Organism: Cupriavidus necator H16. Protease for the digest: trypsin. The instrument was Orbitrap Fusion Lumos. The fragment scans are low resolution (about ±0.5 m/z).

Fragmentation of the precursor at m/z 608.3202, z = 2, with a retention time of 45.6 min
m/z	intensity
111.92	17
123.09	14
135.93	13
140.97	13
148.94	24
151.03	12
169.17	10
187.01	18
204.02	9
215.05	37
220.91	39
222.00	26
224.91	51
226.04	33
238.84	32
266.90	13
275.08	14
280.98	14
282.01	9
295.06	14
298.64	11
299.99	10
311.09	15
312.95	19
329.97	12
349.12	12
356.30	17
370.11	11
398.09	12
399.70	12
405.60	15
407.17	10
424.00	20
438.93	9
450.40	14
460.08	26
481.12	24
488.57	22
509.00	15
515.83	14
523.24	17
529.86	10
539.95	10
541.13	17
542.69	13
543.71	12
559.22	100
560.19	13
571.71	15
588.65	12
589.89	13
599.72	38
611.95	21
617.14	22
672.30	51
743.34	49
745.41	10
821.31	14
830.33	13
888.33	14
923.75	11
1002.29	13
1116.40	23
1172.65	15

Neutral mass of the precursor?
Subtract 1.00728 from the m/z and multiply the result by 2: 1214.626 Da.

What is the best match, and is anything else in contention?
VDNGSALVGQAGK
Conf.: confident

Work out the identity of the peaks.
187.01 a2 or y2-NH3; 204.02 y2; 215.05 b2; 275.08 y3; 311.09 b3-H2O; 460.08 y5; 559.22 y6; 560.19 y6 M+1; 599.72 prec-H2O++; 672.30 y7; 743.34 y8; 830.33 y9; 1116.40 y12

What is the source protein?
Methyl-accepting chemotaxis protein (H16_B0233, Q0K4P0), residues 433 to 445 (not unique: other genes encoding it, 1).

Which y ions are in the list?
y2, y3, y5, y6, y7, y8, y9 and y12.

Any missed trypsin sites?
No missed sites.